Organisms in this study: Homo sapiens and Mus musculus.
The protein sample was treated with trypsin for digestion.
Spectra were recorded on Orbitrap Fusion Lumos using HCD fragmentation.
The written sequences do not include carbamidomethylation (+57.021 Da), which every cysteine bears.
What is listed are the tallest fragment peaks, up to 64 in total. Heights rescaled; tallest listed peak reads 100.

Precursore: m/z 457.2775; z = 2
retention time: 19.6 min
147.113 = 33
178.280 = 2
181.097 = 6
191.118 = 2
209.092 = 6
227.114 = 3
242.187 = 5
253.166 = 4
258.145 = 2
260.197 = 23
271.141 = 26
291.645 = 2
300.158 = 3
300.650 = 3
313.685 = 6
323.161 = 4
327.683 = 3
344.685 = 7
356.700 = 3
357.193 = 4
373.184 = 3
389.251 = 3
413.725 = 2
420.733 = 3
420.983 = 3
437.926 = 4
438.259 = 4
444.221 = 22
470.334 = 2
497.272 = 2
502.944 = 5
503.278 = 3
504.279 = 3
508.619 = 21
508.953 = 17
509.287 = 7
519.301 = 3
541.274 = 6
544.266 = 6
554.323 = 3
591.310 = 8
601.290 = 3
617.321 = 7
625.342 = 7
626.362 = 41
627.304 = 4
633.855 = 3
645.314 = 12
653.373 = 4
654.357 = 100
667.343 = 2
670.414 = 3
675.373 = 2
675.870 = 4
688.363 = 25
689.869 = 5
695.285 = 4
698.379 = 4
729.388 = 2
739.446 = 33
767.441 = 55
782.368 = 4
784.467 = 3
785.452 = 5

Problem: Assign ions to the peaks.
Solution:
654.36	b6+
767.44	b7+
626.36	a6+
147.11	y1+
739.45	a7+
271.14	b5++
260.20	y2+
444.22	b4+
541.27	b5+
242.19	y2-H2O+
373.18	b3+
227.11	b2-NH3+
327.68	b6++
670.41	y6+
470.33	y4+

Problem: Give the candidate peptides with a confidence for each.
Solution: SREAPILK
Assignment confidence: 99%
Alternatives: none close
Probable second peptide in the scan: EPPSDLTR [z=2] - y3+ 389.25, y4+ 504.28, y5+ 591.31, y6+ 688.36